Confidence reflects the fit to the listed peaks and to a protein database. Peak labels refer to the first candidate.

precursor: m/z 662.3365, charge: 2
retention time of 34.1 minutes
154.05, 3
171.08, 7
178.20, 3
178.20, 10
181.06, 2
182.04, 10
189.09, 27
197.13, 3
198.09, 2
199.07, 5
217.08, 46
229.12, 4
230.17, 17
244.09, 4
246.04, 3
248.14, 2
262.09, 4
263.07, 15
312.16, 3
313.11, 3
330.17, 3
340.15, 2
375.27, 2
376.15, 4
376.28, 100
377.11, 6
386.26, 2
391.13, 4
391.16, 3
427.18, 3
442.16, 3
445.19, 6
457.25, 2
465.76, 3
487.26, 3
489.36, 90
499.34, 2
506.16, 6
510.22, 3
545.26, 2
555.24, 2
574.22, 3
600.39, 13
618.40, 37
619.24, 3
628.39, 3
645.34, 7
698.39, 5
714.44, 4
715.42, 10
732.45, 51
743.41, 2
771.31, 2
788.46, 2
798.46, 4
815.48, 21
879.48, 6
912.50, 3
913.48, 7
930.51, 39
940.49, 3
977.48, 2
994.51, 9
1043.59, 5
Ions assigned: y1 +K[+229.1629] 376.28, y2 +I 489.36, y3 +E 618.40, y4 +N 732.45, y5 +M[+15.9949] 879.48, y6 +D 994.51, b2 +SE 217.08, b3 +I 330.17, b4 +D 445.19, y3-H2O 600.39, y4-H2O 714.44, y4-NH3 715.42, y5-CH4SO 815.48, y6-CH4SO 930.51, y6-NH3 977.48, y7-CH4SO 1043.59, b2-H2O 199.07, b3-H2O 312.16, b4-H2O 427.18, b5-H2O 574.22, b7-CH4SO 771.31, a2 189.09, internal ID 229.12, internal NE 244.09, internal M[+15.9949]N 262.09, internal DM[+15.9949] 263.07, internal IDM[+15.9949] 376.15, internal DM[+15.9949]N 377.11, internal M[+15.9949]NE 391.13, internal DM[+15.9949]NE 506.16, intact tag 230.17
ID: SEIDM[+15.9949]NEIK[+229.1629]
How sure: 0.99
Elemental formula: C52[13C]4H95N12[15N]O21S; Intensity explained: 83%; Taxon: Mus musculus; Measured neutral mass: 1322.658 Da

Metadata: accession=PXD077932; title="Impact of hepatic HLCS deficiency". The sample was sourced from Mus musculus. The sample was digested using trypsin. The spectra come from Orbitrap Fusion Lumos, and fragmentation was by HCD.